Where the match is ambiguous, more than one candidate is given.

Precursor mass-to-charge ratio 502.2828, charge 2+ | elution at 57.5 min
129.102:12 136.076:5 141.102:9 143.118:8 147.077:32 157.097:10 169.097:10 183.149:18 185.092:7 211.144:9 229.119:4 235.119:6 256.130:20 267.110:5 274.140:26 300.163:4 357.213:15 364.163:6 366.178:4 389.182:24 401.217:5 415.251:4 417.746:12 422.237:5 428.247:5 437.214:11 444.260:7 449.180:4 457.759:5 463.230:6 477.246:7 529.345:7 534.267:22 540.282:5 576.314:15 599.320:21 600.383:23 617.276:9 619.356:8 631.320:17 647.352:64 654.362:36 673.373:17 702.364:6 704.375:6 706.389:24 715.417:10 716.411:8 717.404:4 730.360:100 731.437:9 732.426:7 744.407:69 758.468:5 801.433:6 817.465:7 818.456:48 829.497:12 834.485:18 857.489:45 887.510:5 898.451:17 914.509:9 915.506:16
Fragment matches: b7 744.41, b6 647.35, b8 857.49, y2 147.08, int PHEVA 534.27, a2 183.15, int PHEVAP 631.32, b5 576.31, y4 357.21, a8 829.50, int HEVA 437.21, b2 211.14, b9 914.51, a6 619.36, a7 716.41, b4 477.25, int PHEV 463.23, int PHE 364.16, y5 428.25, b9^2 457.76, int HEV 366.18
Call: LPHEVAPLGA, probability 99%
Formula: C46H74N12O13 | Monoisotopic mass: 1002.5498 Da | Share of listed intensity explained: 39%
Apparently also in the isolation window: SPSMAVRIAA, charge 2, m/z 501.77; its peaks: b2 185.09, y5 529.35, y6 600.38, y8 818.46, y9 915.51

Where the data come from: The sample comes from Homo sapiens. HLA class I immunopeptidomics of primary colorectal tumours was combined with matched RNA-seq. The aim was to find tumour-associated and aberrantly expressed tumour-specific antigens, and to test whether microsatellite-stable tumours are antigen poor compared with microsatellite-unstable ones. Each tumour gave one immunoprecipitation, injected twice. Sample conditions: material: primary tumor tissue (large intestine); clinical group: mucinous adenocarcinoma; extract: HLA class I peptides (W6/32 immunoprecipitation). The peptides under study were measured in the absence of a protease digestion step. The spectra were recorded on Orbitrap Ascend.